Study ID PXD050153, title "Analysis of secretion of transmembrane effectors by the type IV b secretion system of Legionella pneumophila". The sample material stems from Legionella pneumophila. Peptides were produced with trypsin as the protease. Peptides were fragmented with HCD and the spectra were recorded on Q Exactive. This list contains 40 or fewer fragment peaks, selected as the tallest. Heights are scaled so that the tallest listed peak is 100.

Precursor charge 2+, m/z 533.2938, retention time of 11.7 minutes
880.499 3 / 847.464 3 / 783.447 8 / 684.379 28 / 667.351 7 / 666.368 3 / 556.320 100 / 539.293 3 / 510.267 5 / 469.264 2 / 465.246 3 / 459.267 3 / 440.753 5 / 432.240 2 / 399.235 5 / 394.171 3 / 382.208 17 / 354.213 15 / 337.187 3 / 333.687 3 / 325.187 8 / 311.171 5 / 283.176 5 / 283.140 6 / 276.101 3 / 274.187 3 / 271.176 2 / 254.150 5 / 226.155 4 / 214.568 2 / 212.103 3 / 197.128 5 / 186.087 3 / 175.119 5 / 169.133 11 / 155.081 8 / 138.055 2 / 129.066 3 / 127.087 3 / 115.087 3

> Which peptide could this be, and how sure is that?
AGGPVQPGQVR - secure

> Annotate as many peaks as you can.
127.087: internal-GP-CO
129.066: b2
155.081: internal-GP
169.133: internal-PV-CO
175.119: y1
186.087: b3
197.128: internal-PV
212.103: internal-GGP
254.150: internal-GPV
274.187: y2
283.140: b4
311.171: internal-GGPV
325.187: internal-PVQ
354.213: a5
382.208: b5
432.240: y8-NH3++
440.753: y8++
459.267: y4
469.264: y9++
510.267: b6
539.293: y5-NH3
556.320: y5
667.351: y6-NH3
684.379: y6
783.447: y7
880.499: y8

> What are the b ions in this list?
b2, b3, b4, b5 and b6.

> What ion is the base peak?
m/z 556.320 = y5; the last 5 residues (PGQVR), charge 1+.